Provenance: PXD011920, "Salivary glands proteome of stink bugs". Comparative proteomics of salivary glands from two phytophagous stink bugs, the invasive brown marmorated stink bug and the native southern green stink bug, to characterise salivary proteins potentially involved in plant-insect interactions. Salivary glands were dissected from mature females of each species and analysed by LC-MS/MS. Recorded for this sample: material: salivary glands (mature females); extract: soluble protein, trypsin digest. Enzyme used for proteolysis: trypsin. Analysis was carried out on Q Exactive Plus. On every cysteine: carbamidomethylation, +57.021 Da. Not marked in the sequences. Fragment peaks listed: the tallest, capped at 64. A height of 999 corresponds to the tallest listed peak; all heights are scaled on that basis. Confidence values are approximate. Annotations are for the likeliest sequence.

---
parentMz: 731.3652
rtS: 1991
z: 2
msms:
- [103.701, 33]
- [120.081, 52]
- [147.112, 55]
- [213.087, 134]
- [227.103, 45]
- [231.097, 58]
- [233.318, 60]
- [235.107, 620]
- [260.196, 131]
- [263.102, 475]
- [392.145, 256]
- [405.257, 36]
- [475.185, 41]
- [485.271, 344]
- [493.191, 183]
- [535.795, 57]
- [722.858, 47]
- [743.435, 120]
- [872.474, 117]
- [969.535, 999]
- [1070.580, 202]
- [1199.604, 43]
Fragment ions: 969.535 -> y9 | 235.107 -> a2 | 263.102 -> b2 | 485.271 -> y9^2+ | 392.145 -> b3 | 1070.580 -> y10 | 493.191 -> b4 | 213.087 -> internal ET-H2O | 260.196 -> y2 | 743.435 -> y7 | 872.474 -> y8 | 231.097 -> internal ET | 535.795 -> y10^2+ | 147.112 -> y1 | 120.081 -> imm(F) | 227.103 -> internal PE | 475.185 -> b4-H2O
Candidate: DFETPEGANQILK
Match probability: 0.99
Modified residues: none
Formula: C64H100N16O23
Calculated mass: 1460.7147 Da
Precursor mass error: +0.8 ppm
Bond coverage: 7 of 12
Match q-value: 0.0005
Precursor neutral mass: 1460.716 Da
Residues the ladder does not order: D1-F2, G7-I11